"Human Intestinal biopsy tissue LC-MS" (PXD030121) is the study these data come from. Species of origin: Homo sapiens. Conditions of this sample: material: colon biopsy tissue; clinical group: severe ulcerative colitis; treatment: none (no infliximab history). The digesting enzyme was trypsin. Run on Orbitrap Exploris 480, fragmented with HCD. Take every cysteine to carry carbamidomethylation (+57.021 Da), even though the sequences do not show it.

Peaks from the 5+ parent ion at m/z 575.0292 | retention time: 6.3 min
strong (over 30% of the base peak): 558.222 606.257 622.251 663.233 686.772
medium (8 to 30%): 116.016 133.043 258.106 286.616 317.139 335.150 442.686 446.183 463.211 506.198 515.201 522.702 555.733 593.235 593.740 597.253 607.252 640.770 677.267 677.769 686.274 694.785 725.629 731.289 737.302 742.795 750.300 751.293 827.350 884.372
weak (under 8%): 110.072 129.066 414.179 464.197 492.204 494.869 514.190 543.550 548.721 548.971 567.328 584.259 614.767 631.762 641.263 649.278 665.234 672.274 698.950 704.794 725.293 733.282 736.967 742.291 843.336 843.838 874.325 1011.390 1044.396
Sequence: RCECGPGGHVTCQEGAACGPHEECR
Chance of being right: 99%
Molecular formula: C109H171N41O41S5 | Calculated mass: 2870.1160 Da | Error: -2.2 ppm | Intensity explained: 69% | Backbone bonds with an ion: 18 of 24 | From protein: IgGFc-binding protein (FCGBP, Q9Y6R7) | Position in protein: 4816-4840 | Order not fixed by the main ion series: R1-C2, C4-G5, P6-G8, P20-H21, C24-R25
Annotated peaks:
110.072  imm H
129.066  int(GA)
133.043  imm C(cam)
317.139  b2
335.150  y2
414.179  y6^2+
442.686  y7^2+
446.183  b3
464.197  y3
506.198  b9^2+
514.190  y8-17^2+
522.702  y8^2+
543.550  b14^3+
555.733  b10^2+
558.222  y9^2+
593.235  y4
593.740  y10^2+
597.253  b11-18^2+
606.257  b11^2+
622.251  y11^2+
663.233  b5
677.267  b12-18^2+
686.274  b12^2+
686.772  y12^2+
736.967  y20^3+
737.302  y20^3+ iso1
750.300  b13^2+
827.350  y6
843.336  b15^2+
843.838  b15^2+ iso1
874.325  b8
884.372  y7
1011.390  b9
1044.396  y8